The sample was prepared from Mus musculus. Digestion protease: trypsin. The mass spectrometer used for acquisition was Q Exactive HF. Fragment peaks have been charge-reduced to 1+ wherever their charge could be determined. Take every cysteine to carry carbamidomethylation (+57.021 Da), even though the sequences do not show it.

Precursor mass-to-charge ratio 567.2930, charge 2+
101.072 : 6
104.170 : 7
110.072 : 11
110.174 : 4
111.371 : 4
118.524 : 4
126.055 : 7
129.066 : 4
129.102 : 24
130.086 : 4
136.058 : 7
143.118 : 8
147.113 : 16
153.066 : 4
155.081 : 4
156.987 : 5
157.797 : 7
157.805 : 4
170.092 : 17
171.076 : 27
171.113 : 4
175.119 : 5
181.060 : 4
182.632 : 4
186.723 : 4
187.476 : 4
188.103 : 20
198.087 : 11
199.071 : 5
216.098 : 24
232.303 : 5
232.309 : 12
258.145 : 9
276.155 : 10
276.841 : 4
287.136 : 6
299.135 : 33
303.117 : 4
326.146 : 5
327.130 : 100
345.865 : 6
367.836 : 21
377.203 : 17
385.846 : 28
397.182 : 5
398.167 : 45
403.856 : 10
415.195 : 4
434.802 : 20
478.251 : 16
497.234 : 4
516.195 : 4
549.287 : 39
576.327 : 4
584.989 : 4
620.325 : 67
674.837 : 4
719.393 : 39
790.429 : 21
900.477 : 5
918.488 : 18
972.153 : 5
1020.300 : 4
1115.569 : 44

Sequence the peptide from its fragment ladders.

Precursor m/z = 567.2930, charge = 2+, neutral mass = 1132.571 Da.

y series, C-terminal residue first, counted from water plus a proton (19.018):
y1 147.113: +128.095 = K
y2 276.155: +129.042 = E
y3 377.203: +101.048 = T
y4 478.251: +101.048 = T
y5 549.287: +71.036 = A
y6 620.325: +71.038 = A
y7 719.393: +99.068 = V
y8 790.429: +71.036 = A
y ion 918.488: +128.059 = a gap that fits Q, or A + G (order open)
Intact peptide (MH+) less the final y ion: 215.09 = a gap that fits N + T, or Q + S (order open)

With a proton (1.007) as the starting point, the b ladder from the N-terminus reads:
b2 216.098: +215.091 = a gap that fits N + T, or Q + S (order open)
b ion 415.195: +199.097 = a gap that fits A + Q (order open)

So far the sequence reads [215.091][128.059]AVAATTEK, with masses in place of the unread parts.

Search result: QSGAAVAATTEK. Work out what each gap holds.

215.091: QS, 215.091 by calculation
128.059: GA, 128.059 by calculation
The peptide's calculated mass is 1132.572 Da.

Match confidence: high, 99%
What each peak is: {"147.113": "y1", "276.155": "y2", "377.203": "y3", "478.251": "y4", "549.287": "y5", "620.325": "y6", "719.393": "y7", "790.429": "y8", "918.488": "y10", "216.098": "b2", "415.195": "b5", "129.102": "y1-H2O", "130.086": "y1-NH3", "258.145": "y2-H2O", "900.477": "y10-H2O", "198.087": "b2-H2O", "199.071": "b2-NH3", "326.146": "b4-H2O", "327.130": "b4-NH3", "397.182": "b5-H2O", "398.167": "b5-NH3", "497.234": "b6-NH3", "101.072": "a1", "188.103": "a2", "129.066": "internal GA", "143.118": "internal AV-CO", "171.113": "internal AV", "287.136": "internal SGAA"}